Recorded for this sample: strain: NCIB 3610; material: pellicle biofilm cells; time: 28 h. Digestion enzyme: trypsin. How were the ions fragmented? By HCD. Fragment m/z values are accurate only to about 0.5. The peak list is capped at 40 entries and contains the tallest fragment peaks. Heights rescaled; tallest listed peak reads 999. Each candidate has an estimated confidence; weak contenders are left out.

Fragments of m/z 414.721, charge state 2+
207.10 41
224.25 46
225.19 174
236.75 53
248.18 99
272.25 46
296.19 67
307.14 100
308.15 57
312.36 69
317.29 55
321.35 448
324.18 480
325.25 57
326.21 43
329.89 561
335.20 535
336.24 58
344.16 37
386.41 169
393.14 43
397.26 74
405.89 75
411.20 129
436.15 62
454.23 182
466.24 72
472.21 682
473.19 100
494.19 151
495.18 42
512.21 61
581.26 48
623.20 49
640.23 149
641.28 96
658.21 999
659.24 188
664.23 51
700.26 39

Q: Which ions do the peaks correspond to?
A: 248.18 y2, 335.20 y3, 472.21 y4, 658.21 y5, 329.89 y5++, 386.41 y6++, 494.19 b4, 581.26 b5, 454.23 y4-H2O, 640.23 y5-H2O, 664.23 b6-H2O, 466.24 a4, 473.19 y4 13C, 495.18 b4 13C, 659.24 y5 13C

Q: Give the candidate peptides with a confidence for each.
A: GLWHSTK (confidence 99%)